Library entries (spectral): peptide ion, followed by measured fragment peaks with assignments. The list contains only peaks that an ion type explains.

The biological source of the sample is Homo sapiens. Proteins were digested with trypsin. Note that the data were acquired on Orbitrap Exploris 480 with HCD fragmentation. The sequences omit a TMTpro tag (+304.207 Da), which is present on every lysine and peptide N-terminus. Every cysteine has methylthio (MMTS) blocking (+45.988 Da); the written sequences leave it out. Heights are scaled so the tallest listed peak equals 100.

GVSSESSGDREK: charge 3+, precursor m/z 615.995
m/z 746.400, intensità 100 "b5-H2O";
m/z 305.215, intensità 36 "whole tag";
m/z 451.320, intensità 34 "y1";
m/z 362.236, intensità 24 "b1";
m/z 461.304, intensità 23 "b2";
m/z 1385.687, intensità 23 "y10";
m/z 368.736, intensità 21 "y3 2+";
m/z 548.337, intensità 20 "b3";
m/z 1082.578, intensità 15 "y7";
m/z 580.364, intensità 14 "y2";
m/z 764.411, intensità 14 "b5";
m/z 1298.643, intensità 12 "y9";
m/z 433.310, intensità 12 "a2";
m/z 1110.525, intensità 11 "b9"
Estimated probability: 99%